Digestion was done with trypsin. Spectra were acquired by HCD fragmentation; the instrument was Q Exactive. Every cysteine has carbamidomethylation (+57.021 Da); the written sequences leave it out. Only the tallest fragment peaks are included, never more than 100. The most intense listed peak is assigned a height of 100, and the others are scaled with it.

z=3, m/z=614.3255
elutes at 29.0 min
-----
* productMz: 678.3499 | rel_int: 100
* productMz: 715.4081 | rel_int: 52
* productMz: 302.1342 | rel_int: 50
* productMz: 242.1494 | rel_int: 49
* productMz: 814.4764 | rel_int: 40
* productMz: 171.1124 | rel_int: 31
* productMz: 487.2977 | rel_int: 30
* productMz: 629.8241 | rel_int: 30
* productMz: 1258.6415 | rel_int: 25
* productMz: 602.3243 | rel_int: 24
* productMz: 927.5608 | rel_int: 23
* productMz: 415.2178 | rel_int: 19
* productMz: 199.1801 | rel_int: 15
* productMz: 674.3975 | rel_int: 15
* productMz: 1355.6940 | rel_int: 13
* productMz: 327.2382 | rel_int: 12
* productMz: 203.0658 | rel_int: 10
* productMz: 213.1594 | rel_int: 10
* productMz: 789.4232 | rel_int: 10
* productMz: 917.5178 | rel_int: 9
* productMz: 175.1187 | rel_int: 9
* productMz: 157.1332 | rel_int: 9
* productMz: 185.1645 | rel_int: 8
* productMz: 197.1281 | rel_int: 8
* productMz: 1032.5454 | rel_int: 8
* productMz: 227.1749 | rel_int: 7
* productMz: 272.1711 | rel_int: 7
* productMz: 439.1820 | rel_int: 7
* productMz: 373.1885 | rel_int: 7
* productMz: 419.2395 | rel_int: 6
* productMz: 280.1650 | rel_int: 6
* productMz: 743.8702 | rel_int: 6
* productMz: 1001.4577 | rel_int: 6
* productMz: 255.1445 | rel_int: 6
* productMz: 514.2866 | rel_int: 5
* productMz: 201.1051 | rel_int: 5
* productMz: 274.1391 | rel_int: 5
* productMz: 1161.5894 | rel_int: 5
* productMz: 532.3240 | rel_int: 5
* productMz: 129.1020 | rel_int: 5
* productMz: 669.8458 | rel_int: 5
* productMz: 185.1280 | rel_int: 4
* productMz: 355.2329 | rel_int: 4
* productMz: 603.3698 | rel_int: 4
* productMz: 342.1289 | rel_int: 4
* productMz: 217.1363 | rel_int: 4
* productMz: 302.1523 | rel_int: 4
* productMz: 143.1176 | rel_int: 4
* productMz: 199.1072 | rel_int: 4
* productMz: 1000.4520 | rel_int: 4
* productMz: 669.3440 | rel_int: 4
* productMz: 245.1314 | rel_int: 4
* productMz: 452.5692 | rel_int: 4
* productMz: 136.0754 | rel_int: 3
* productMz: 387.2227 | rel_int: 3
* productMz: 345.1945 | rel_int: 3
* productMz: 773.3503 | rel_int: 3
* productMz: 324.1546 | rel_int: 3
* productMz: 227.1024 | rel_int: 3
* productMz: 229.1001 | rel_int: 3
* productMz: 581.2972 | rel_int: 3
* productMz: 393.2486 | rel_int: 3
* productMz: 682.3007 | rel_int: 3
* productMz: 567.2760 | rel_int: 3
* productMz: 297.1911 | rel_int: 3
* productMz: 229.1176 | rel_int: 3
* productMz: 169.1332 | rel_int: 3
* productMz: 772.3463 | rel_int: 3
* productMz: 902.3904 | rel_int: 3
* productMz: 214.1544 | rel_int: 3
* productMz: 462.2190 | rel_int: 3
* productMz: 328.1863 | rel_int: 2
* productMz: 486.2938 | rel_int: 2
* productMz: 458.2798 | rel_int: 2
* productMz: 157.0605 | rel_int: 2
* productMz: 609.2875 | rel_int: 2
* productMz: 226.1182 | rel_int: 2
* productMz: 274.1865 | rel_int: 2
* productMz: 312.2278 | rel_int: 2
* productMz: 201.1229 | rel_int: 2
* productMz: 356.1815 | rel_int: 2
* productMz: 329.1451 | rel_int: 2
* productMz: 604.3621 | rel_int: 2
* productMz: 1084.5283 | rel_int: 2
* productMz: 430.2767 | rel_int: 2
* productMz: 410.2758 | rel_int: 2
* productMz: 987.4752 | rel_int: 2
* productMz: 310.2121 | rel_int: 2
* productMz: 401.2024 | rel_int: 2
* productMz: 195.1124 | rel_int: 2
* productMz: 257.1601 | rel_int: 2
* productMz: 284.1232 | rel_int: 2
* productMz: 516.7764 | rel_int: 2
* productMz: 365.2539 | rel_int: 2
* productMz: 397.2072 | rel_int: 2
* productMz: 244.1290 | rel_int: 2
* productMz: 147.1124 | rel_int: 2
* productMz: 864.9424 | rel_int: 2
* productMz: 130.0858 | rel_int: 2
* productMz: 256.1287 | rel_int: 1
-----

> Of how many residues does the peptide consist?
17 residues long.

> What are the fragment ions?
175.1187	y1
272.1711	y2
419.2395	y3
532.3240	y4
674.3975	y6
789.4232	y7
917.5178	y8
1032.5454	y9
516.7764	y9(2+)
1161.5894	y10
581.2972	y10(2+)
1258.6415	y11
629.8241	y11(2+)
1355.6940	y12
678.3499	y12(2+)
743.8702	y13(2+)
171.1124	b2
242.1494	b3
355.2329	b4
255.1445	y2-17
669.3440	y12-18(2+)
143.1176	a2
214.1544	a3
327.2382	a4
157.1332	internal-AI-28
185.1280	internal-AI
195.1124	internal-PP
199.1072	internal-PE-28
201.1051	internal-MP-28
217.1363	internal-IM-28
227.1024	internal-PE
229.1001	internal-MP
244.1290	internal-DK
245.1314	internal-IM
324.1546	internal-PPE
342.1289	internal-PED
373.1885	internal-GAIM
439.1820	internal-PPED
567.2760	internal-PPEDK
682.3007	internal-PPEDKD
669.8458	y12-18(2+) isotope

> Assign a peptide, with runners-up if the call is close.
LGAIMPPEDKDAALFPR
Match confidence: very high, 99%

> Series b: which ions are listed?
b2, b3 and b4.